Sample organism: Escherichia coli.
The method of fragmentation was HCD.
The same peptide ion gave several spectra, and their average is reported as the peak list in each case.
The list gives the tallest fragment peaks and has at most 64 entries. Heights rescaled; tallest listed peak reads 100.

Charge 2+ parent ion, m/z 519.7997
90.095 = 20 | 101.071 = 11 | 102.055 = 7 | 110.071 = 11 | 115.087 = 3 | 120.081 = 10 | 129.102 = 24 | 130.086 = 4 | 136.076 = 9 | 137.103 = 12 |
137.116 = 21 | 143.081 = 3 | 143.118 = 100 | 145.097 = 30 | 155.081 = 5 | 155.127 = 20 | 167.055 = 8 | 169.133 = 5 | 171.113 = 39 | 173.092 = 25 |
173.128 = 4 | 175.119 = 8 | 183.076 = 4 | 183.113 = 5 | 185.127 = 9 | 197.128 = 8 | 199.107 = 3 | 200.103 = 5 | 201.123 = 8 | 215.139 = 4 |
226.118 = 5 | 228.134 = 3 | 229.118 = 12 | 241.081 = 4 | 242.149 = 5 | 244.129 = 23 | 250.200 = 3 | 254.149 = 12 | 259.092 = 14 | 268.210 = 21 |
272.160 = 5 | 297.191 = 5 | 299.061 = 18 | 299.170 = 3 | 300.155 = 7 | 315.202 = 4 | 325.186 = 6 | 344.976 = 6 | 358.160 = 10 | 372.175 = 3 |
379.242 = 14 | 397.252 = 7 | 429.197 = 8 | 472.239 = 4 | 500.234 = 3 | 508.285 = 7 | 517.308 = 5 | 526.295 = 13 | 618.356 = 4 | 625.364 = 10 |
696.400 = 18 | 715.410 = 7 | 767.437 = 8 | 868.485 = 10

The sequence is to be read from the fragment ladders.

Neutral mass 1037.585 Da (precursor m/z 519.7997, 2+).

y ladder as read from the C-terminus, with water plus a proton (19.018) as the base:
y1 155.127: +136.109 = K(+8.01)
y2 268.210: +113.083 = L/I
y3 397.252: +129.042 = E
y4 526.295: +129.043 = E
y5 625.364: +99.069 = V
y6 696.400: +71.036 = A
y7 767.437: +71.037 = A
y8 868.485: +101.048 = T
Gap from the last y ion to MH+: 170.11 = maybe A + V, or G + L/I; order not shown

From a start of one proton (1.007), the b ions read from the N-terminal end:
b2 171.113: +170.106 = maybe A + V, or G + L/I; order not shown
b3 272.160: +101.047 = T

Together the steps give [170.106 Da]TAAVEELK[Label:13C(6)15N(2)], with each open stretch written as its mass. L stands for leucine or isoleucine, which have the same mass.

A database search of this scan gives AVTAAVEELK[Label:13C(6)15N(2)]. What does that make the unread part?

170.106 Da is AV, whose residues add up to 170.106.
Whole peptide: calculated 1037.585 Da, measured 1037.585.

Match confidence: 0.99
Identified fragments: 155.127 y1+; 268.210 y2+; 397.252 y3+; 526.295 y4+; 625.364 y5+; 696.400 y6+; 767.437 y7+; 868.485 y8+; 171.113 b2+; 272.160 b3+; 137.116 y1-H2O+; 250.200 y2-H2O+; 379.242 y3-H2O+; 508.285 y4-H2O+; 254.149 b3-H2O+; 325.186 b4-H2O+; 143.118 a2+; 115.087 int AA-CO; 143.081 int AA; 145.097 int TA-CO; 155.081 int TA-H2O; 173.092 int TA; 173.128 int VT-CO; 183.113 int VT-H2O; 201.123 int VT; 226.118 int TAA-H2O; 229.118 int VE; 241.081 int EE-H2O; 242.149 int AAV; 244.129 int TAA; 259.092 int EE; 300.155 int AVE; 358.160 int VEE; 372.175 int EEL; 429.197 int AVEE; 102.055 E immonium